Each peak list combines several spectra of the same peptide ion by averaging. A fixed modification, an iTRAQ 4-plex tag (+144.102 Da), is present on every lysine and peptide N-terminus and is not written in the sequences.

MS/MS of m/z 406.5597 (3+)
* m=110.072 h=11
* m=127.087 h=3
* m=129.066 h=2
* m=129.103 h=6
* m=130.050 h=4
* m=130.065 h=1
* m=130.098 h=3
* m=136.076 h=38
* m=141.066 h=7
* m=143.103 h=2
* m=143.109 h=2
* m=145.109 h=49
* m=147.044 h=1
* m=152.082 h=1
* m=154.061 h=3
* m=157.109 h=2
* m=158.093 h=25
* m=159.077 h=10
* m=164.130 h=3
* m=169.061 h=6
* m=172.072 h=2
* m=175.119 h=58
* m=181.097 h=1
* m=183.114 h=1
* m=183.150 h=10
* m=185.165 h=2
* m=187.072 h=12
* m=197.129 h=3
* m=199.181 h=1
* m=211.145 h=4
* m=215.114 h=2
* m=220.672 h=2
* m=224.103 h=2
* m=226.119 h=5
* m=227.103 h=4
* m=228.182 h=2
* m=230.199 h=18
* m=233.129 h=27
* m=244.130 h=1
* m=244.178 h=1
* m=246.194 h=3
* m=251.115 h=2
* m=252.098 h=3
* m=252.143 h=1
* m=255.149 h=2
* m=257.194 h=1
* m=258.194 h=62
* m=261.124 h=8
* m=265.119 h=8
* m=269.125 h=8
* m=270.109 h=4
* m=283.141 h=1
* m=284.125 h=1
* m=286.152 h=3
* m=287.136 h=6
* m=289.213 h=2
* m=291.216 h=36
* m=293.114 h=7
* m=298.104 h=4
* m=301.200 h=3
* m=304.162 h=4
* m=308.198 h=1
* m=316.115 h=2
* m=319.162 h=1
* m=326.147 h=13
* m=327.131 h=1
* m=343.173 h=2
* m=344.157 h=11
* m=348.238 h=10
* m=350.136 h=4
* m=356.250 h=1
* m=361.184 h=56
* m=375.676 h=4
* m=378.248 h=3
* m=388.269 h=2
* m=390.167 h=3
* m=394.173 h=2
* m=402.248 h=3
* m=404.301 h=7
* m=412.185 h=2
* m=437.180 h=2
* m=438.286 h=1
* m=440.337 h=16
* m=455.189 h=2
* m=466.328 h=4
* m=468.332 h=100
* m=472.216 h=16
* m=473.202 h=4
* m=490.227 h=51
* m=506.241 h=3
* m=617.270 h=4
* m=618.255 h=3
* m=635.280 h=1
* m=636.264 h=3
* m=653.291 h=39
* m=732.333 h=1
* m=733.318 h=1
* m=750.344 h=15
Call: IPLPYEGER (very high, 99%)
Modifications: only the fixed ones; Elemental formula: C53[13C]3H88N13[15N]O16; Theoretical neutral mass: 1216.6574 Da; Matched intensity: 77%
Assigned peaks: 136.08: Imm-Y, 145.11: whole tag, 157.11: y_1-H2O, 158.09: y_1-NH3, 159.08: int EG-CO, 169.06: int EG-H2O, 175.12: y_1, 181.10: y_3²⁺, 183.15: int PL-CO, 187.07: int EG, 211.15: int PL, 230.20: a_1, 233.13: int PY-CO, 258.19: b_1, 261.12: int PY, 265.12: int YE-CO, 286.15: y_2-H2O, 287.14: y_2-NH3, 293.11: int YE, 298.10: int EGE-H2O, 304.16: y_2, 308.20: int PLP, 316.12: int EGE, 343.17: y_3-H2O, 344.16: y_3-NH3, 350.14: int YEG, 361.18: y_3, 375.68: y_6²⁺, 390.17: int PYE, 440.34: a_3, 468.33: b_3, 472.22: y_4-H2O, 473.20: y_4-NH3, 490.23: y_4, 635.28: y_5-H2O, 636.26: y_5-NH3, 653.29: y_5, 732.33: y_6-H2O, 733.32: y_6-NH3, 750.34: y_6

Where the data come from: The sample under study is from Plasmodium falciparum. Fragmentation used: HCD.